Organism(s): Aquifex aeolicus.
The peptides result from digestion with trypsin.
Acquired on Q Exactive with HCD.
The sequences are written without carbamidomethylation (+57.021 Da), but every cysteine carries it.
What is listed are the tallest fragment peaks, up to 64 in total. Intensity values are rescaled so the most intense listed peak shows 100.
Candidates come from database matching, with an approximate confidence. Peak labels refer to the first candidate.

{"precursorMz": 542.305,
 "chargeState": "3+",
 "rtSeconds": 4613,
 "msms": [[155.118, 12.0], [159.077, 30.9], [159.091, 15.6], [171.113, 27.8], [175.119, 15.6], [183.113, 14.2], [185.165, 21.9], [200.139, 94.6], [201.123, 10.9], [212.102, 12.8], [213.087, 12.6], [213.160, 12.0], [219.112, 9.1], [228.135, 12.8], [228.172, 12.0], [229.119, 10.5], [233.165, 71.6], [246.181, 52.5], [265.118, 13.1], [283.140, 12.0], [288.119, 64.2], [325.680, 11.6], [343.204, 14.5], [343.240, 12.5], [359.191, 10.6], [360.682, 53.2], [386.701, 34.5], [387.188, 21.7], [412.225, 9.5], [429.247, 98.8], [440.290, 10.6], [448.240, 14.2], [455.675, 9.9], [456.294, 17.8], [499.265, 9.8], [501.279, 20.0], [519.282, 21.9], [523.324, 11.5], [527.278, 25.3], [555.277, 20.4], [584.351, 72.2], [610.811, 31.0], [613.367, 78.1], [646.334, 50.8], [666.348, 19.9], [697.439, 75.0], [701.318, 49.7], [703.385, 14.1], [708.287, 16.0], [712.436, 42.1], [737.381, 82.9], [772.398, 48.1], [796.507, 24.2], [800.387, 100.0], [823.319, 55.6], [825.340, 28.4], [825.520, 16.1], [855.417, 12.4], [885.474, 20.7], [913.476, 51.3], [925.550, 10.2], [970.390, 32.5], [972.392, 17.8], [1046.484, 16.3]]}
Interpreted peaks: y4 429.247; y6 613.367; y7 712.436; y8 825.520; b3 343.204; b7 701.318; b8 800.387; b9 913.476; y2-H2O 200.139; y2-NH3 201.123; y4-NH3 412.225; b9-H2O^2+ 448.240; a8 772.398; a9 885.474; PNA internal 283.140
Potential peptides:
1. SVREGDGVIVALPNAK (confidence 90%)
Molecular formula: C70H121N21O23
Source protein: Phenylalanine--tRNA ligase beta subunit (pheT, O67620)
Residues: 83-98
Organism: Aquifex aeolicus
Order not fixed by the main ion series: S1-R3, E4-G7, A11-L12, P13-K16